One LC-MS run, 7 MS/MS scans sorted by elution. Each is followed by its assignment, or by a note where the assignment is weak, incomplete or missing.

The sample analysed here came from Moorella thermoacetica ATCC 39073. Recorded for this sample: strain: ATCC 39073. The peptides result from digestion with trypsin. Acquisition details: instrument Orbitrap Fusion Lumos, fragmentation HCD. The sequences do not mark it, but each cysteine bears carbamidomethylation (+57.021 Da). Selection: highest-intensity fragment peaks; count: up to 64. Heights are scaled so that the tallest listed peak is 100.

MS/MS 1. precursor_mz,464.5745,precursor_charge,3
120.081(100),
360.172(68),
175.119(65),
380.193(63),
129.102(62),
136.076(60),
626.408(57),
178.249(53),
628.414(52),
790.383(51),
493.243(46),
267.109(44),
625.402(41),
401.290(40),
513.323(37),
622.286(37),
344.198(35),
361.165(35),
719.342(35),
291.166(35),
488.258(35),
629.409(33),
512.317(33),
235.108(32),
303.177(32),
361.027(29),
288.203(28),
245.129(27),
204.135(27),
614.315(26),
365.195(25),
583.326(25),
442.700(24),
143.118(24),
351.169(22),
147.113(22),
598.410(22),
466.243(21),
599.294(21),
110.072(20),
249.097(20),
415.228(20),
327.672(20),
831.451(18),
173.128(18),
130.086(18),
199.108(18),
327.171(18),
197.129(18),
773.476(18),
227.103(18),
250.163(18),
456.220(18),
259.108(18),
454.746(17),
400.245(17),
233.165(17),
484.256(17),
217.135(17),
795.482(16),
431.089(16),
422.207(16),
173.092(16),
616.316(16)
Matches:
#1 VPFVASAPEAMSGK with an M+1 precursor [0.99]
Peak identities:
120.081(100) <imm(F)>,
360.172(68) <y7++>,
175.119(65) <?>,
380.193(63) <?>,
129.102(62) <y1-H2O>,
136.076(60) <?>,
626.408(57) <?>,
178.249(53) <?>,
628.414(52) <?>,
790.383(51) <y8>,
493.243(46) <y5>,
267.109(44) <?>,
625.402(41) <?>,
401.290(40) <?>,
513.323(37) <?>,
622.286(37) <y6>,
344.198(35) <b3>,
361.165(35) <?>,
719.342(35) <y7>,
291.166(35) <y3>,
488.258(35) <?>,
629.409(33) <?>,
512.317(33) <?>,
235.108(32) <?>,
303.177(32) <?>,
361.027(29) <?>,
288.203(28) <?>,
245.129(27) <?>,
204.135(27) <y2>,
614.315(26) <?>,
365.195(25) <?>,
583.326(25) <b6-H2O>,
442.700(24) <?>,
143.118(24) <?>,
351.169(22) <y7-H2O++>,
147.113(22) <y1>,
598.410(22) <?>,
466.243(21) <?>,
599.294(21) <?>,
110.072(20) <?>,
249.097(20) <?>,
415.228(20) <?>,
327.672(20) <?>,
831.451(18) <?>,
173.128(18) <?>,
130.086(18) <y1-NH3>,
199.108(18) <?>,
327.171(18) <?>,
197.129(18) <b2>,
773.476(18) <?>,
227.103(18) <?>,
250.163(18) <?>,
456.220(18) <?>,
259.108(18) <?>,
454.746(17) <?>,
400.245(17) <?>,
233.165(17) <?>,
484.256(17) <?>,
217.135(17) <?>,
795.482(16) <?>,
431.089(16) <?>,
422.207(16) <y4>,
173.092(16) <?>,
616.316(16) <?>

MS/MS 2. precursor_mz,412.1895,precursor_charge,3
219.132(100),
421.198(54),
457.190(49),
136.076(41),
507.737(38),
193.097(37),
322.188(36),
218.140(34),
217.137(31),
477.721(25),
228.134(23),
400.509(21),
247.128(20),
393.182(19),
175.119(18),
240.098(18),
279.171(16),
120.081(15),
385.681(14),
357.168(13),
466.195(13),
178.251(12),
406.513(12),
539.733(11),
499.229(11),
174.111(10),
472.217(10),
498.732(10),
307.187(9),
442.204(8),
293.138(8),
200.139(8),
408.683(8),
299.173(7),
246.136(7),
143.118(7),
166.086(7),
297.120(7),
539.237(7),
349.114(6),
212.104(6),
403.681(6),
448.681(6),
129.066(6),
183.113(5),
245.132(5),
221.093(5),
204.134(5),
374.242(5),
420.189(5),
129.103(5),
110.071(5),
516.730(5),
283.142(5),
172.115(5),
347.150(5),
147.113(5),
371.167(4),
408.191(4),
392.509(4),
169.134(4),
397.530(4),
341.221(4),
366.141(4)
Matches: unidentified

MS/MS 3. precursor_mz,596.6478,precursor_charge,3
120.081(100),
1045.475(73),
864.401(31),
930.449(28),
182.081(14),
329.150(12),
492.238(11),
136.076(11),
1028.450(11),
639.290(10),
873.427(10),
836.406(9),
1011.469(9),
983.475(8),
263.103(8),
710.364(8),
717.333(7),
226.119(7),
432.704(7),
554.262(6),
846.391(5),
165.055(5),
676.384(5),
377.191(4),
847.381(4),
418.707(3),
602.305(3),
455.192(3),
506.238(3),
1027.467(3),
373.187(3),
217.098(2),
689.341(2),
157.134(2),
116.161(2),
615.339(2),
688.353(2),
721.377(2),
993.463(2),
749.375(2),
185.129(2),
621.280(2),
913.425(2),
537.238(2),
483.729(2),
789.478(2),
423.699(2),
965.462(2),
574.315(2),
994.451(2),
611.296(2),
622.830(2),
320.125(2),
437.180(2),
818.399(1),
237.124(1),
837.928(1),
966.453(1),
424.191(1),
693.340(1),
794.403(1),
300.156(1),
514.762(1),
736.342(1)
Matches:
#1 IAEVMAEMGIKPEEIK [0.55]
Peak identities:
120.081(100) <?>,
1045.475(73) <?>,
864.401(31) <?>,
930.449(28) <?>,
182.081(14) <?>,
329.150(12) <?>,
492.238(11) <?>,
136.076(11) <?>,
1028.450(11) <?>,
639.290(10) <?>,
873.427(10) <?>,
836.406(9) <?>,
1011.469(9) <?>,
983.475(8) <?>,
263.103(8) <?>,
710.364(8) <?>,
717.333(7) <?>,
226.119(7) <?>,
432.704(7) <?>,
554.262(6) <?>,
846.391(5) <?>,
165.055(5) <?>,
676.384(5) <?>,
377.191(4) <?>,
847.381(4) <?>,
418.707(3) <?>,
602.305(3) <?>,
455.192(3) <?>,
506.238(3) <?>,
1027.467(3) <?>,
373.187(3) <?>,
217.098(2) <?>,
689.341(2) <?>,
157.134(2) <a2>,
116.161(2) <?>,
615.339(2) <y5>,
688.353(2) <y12++>,
721.377(2) <?>,
993.463(2) <?>,
749.375(2) <?>,
185.129(2) <b2>,
621.280(2) <?>,
913.425(2) <?>,
537.238(2) <?>,
483.729(2) <?>,
789.478(2) <?>,
423.699(2) <?>,
965.462(2) <?>,
574.315(2) <?>,
994.451(2) <?>,
611.296(2) <?>,
622.830(2) <y11++>,
320.125(2) <?>,
437.180(2) <?>,
818.399(1) <?>,
237.124(1) <?>,
837.928(1) <y15++>,
966.453(1) <?>,
424.191(1) <?>,
693.340(1) <?>,
794.403(1) <?>,
300.156(1) <?>,
514.762(1) <?>,
736.342(1) <?>

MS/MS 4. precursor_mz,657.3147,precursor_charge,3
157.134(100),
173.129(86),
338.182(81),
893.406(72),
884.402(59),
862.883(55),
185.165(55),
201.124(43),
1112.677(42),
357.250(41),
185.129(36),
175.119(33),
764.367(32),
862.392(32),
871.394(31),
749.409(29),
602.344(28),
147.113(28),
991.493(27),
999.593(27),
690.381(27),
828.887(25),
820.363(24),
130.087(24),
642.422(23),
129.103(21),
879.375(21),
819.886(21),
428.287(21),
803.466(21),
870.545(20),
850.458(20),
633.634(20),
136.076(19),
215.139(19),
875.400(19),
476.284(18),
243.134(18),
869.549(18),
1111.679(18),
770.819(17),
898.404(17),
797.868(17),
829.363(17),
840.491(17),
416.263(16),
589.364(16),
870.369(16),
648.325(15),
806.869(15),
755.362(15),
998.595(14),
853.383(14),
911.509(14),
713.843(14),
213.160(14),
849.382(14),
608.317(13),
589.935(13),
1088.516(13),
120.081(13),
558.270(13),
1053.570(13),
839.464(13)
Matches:
#1 ALEETGITELNLESEGVK plus a calcium ion in place of two protons (+37.947 Da), site not determined [0.40]
Peak identities:
157.134(100) <a2>,
173.129(86) <?>,
338.182(81) <?>,
893.406(72) <y16++>,
884.402(59) <y16-H2O++>,
862.883(55) <?>,
185.165(55) <?>,
201.124(43) <?>,
1112.677(42) <?>,
357.250(41) <?>,
185.129(36) <b2>,
175.119(33) <?>,
764.367(32) <y14++>,
862.392(32) <?>,
871.394(31) <?>,
749.409(29) <?>,
602.344(28) <?>,
147.113(28) <y1>,
991.493(27) <?>,
999.593(27) <?>,
690.381(27) <?>,
828.887(25) <y15++>,
820.363(24) <?>,
130.087(24) <y1-NH3>,
642.422(23) <?>,
129.103(21) <y1-H2O>,
879.375(21) <?>,
819.886(21) <y15-H2O++>,
428.287(21) <?>,
803.466(21) <?>,
870.545(20) <?>,
850.458(20) <?>,
633.634(20) <y17+++>,
136.076(19) <?>,
215.139(19) <?>,
875.400(19) <?>,
476.284(18) <?>,
243.134(18) <?>,
869.549(18) <?>,
1111.679(18) <?>,
770.819(17) <?>,
898.404(17) <?>,
797.868(17) <?>,
829.363(17) <?>,
840.491(17) <?>,
416.263(16) <?>,
589.364(16) <?>,
870.369(16) <?>,
648.325(15) <y6>,
806.869(15) <?>,
755.362(15) <y14-H2O++>,
998.595(14) <?>,
853.383(14) <?>,
911.509(14) <?>,
713.843(14) <y13++>,
213.160(14) <?>,
849.382(14) <?>,
608.317(13) <?>,
589.935(13) <?>,
1088.516(13) <?>,
120.081(13) <?>,
558.270(13) <?>,
1053.570(13) <?>,
839.464(13) <?>

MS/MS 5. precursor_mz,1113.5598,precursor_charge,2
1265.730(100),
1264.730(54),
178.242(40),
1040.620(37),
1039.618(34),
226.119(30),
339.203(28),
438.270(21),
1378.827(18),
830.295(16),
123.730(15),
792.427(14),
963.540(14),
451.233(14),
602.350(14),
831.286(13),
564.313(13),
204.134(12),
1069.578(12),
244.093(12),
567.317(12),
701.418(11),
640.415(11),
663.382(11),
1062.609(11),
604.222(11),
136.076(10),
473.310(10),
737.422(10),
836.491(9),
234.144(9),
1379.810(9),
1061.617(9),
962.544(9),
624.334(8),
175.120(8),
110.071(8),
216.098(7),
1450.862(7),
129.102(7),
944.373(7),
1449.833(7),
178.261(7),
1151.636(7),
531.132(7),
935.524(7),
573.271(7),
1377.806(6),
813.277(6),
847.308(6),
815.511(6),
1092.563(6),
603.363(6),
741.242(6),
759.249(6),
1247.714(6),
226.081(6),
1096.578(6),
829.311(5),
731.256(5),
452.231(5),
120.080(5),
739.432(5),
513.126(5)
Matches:
#1 ECCGASLAIPQPQIVEGLVGK [0.85]
Peak identities:
1265.730(100) <?>,
1264.730(54) <y12>,
178.242(40) <?>,
1040.620(37) <y10 M+1>,
1039.618(34) <y10>,
226.119(30) <?>,
339.203(28) <?>,
438.270(21) <?>,
1378.827(18) <?>,
830.295(16) <?>,
123.730(15) <?>,
792.427(14) <?>,
963.540(14) <?>,
451.233(14) <?>,
602.350(14) <y6>,
831.286(13) <?>,
564.313(13) <?>,
204.134(12) <y2>,
1069.578(12) <?>,
244.093(12) <?>,
567.317(12) <?>,
701.418(11) <y7>,
640.415(11) <?>,
663.382(11) <?>,
1062.609(11) <?>,
604.222(11) <?>,
136.076(10) <?>,
473.310(10) <y5>,
737.422(10) <?>,
836.491(9) <?>,
234.144(9) <?>,
1379.810(9) <?>,
1061.617(9) <?>,
962.544(9) <?>,
624.334(8) <?>,
175.120(8) <?>,
110.071(8) <?>,
216.098(7) <?>,
1450.862(7) <?>,
129.102(7) <y1-H2O>,
944.373(7) <?>,
1449.833(7) <?>,
178.261(7) <?>,
1151.636(7) <?>,
531.132(7) <?>,
935.524(7) <?>,
573.271(7) <?>,
1377.806(6) <y13>,
813.277(6) <?>,
847.308(6) <?>,
815.511(6) <?>,
1092.563(6) <?>,
603.363(6) <?>,
741.242(6) <?>,
759.249(6) <?>,
1247.714(6) <y12-NH3>,
226.081(6) <?>,
1096.578(6) <?>,
829.311(5) <?>,
731.256(5) <?>,
452.231(5) <?>,
120.080(5) <?>,
739.432(5) <?>,
513.126(5) <?>

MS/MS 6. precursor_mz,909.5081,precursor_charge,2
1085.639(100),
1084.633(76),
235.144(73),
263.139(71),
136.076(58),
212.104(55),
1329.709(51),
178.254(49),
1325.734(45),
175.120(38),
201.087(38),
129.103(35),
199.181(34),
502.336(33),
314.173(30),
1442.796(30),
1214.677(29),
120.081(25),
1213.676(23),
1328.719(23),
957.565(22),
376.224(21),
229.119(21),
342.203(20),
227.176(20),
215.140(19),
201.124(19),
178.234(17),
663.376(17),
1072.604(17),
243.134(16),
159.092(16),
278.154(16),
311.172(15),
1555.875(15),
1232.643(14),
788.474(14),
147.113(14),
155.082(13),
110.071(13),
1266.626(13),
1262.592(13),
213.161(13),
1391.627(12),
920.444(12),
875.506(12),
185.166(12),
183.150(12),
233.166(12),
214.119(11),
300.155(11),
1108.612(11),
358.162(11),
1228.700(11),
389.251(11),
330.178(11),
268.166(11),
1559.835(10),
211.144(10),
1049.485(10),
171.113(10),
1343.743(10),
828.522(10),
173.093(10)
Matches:
#1 YVLLDEPLSGIDILTR with an M+1 precursor [0.99]
Peak identities:
1085.639(100) <y10 M+1>,
1084.633(76) <y10>,
235.144(73) <a2>,
263.139(71) <b2>,
136.076(58) <imm(Y)>,
212.104(55) <?>,
1329.709(51) <?>,
178.254(49) <?>,
1325.734(45) <?>,
175.120(38) <y1>,
201.087(38) <?>,
129.103(35) <?>,
199.181(34) <?>,
502.336(33) <y4>,
314.173(30) <?>,
1442.796(30) <?>,
1214.677(29) <y11 M+1>,
120.081(25) <?>,
1213.676(23) <y11>,
1328.719(23) <y12>,
957.565(22) <?>,
376.224(21) <b3>,
229.119(21) <?>,
342.203(20) <internal-LLD>,
227.176(20) <?>,
215.140(19) <?>,
201.124(19) <?>,
178.234(17) <?>,
663.376(17) <?>,
1072.604(17) <?>,
243.134(16) <?>,
159.092(16) <?>,
278.154(16) <?>,
311.172(15) <?>,
1555.875(15) <?>,
1232.643(14) <?>,
788.474(14) <?>,
147.113(14) <?>,
155.082(13) <?>,
110.071(13) <?>,
1266.626(13) <?>,
1262.592(13) <?>,
213.161(13) <?>,
1391.627(12) <?>,
920.444(12) <?>,
875.506(12) <?>,
185.166(12) <?>,
183.150(12) <?>,
233.166(12) <?>,
214.119(11) <?>,
300.155(11) <?>,
1108.612(11) <?>,
358.162(11) <internal-LDE>,
1228.700(11) <?>,
389.251(11) <y3>,
330.178(11) <?>,
268.166(11) <?>,
1559.835(10) <?>,
211.144(10) <?>,
1049.485(10) <?>,
171.113(10) <?>,
1343.743(10) <?>,
828.522(10) <?>,
173.093(10) <?>

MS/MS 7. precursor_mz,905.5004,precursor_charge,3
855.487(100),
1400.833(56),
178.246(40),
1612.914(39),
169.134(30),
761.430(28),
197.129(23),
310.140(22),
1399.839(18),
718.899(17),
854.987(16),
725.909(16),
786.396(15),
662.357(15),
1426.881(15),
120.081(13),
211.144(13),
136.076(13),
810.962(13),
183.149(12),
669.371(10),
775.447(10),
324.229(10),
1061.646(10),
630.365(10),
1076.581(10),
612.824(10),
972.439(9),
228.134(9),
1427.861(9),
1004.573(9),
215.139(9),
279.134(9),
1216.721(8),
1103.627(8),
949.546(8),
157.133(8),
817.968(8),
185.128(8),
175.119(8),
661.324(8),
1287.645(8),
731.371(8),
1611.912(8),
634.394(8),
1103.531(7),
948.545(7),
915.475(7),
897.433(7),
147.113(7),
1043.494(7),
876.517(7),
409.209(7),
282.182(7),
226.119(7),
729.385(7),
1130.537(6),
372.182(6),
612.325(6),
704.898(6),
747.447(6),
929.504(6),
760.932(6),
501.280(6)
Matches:
#1 LM[+15.9949]LLDEPSMGLAPLLVQEIFNIIK with an M+1 precursor [0.70]
Peak identities:
855.487(100) <?>,
1400.833(56) <?>,
178.246(40) <?>,
1612.914(39) <?>,
169.134(30) <?>,
761.430(28) <?>,
197.129(23) <b2-CH4SO>,
310.140(22) <?>,
1399.839(18) <?>,
718.899(17) <?>,
854.987(16) <?>,
725.909(16) <?>,
786.396(15) <?>,
662.357(15) <?>,
1426.881(15) <y12>,
120.081(13) <imm(F)>,
211.144(13) <?>,
136.076(13) <?>,
810.962(13) <?>,
183.149(12) <?>,
669.371(10) <?>,
775.447(10) <?>,
324.229(10) <?>,
1061.646(10) <?>,
630.365(10) <?>,
1076.581(10) <?>,
612.824(10) <?>,
972.439(9) <?>,
228.134(9) <?>,
1427.861(9) <?>,
1004.573(9) <y8>,
215.139(9) <?>,
279.134(9) <?>,
1216.721(8) <y10>,
1103.627(8) <y9>,
949.546(8) <?>,
157.133(8) <?>,
817.968(8) <?>,
185.128(8) <?>,
175.119(8) <?>,
661.324(8) <?>,
1287.645(8) <b12>,
731.371(8) <b6>,
1611.912(8) <?>,
634.394(8) <y5>,
1103.531(7) <b10>,
948.545(7) <?>,
915.475(7) <?>,
897.433(7) <b8-H2O>,
147.113(7) <y1>,
1043.494(7) <?>,
876.517(7) <y7>,
409.209(7) <?>,
282.182(7) <?>,
226.119(7) <?>,
729.385(7) <?>,
1130.537(6) <?>,
372.182(6) <?>,
612.325(6) <?>,
704.898(6) <?>,
747.447(6) <?>,
929.504(6) <?>,
760.932(6) <?>,
501.280(6) <?>